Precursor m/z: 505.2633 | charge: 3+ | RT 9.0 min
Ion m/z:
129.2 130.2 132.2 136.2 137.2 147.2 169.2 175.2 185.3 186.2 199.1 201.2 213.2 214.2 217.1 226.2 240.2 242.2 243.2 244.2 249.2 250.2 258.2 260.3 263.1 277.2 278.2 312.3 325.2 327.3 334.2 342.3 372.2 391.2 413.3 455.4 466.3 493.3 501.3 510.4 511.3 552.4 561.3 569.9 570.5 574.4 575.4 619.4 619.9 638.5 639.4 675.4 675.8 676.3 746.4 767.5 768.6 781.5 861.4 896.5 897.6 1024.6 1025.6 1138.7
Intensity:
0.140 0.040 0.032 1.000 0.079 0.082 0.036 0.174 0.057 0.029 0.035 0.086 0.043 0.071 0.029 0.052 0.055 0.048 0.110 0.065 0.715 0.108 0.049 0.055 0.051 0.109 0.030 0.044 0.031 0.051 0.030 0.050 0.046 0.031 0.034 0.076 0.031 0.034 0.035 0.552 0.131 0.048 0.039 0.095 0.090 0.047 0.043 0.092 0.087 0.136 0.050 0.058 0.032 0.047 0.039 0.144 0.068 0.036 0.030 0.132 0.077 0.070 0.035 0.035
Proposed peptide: YIVNQEEKPTHR (0.99)
PTMs: none
Formula: C66H104N20O21
Theoretical neutral mass: 1512.7685 Da
Cleavages seen: 10 of 11
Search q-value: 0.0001
From protein: Dehydrogenase/reductase SDR family member 7 (411863, A0A7M7R794)
Location: 250-261
Precursor neutral mass: 1512.768 Da
Explained peaks: 136.2: Imm-Y | 249.2: a2 | 510.4: y4 | 175.2: y1 | 767.5: y6 | 638.5: y5 | 896.5: y7 | 511.3: y4 M+1 | 277.2: b2 | 569.9: y9^2 | 619.4: y10^2 | 897.6: y7 M+1 | 1024.6: y8 | 768.6: y6 M+1 | 639.4: y5 M+1 | 312.3: y2 | 1025.6: y8 M+1 | 1138.7: y9 | 413.3: y3 | 493.3: y4-17

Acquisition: The specimen is from Apis mellifera. Experimental condition: material: hemocytes; extract: cell-surface tryptic shaving peptides. Protease: trypsin. The instrument in this experiment was Orbitrap Exploris 240; ions were fragmented by HCD. Expect fragment mass errors of up to 0.5 m/z.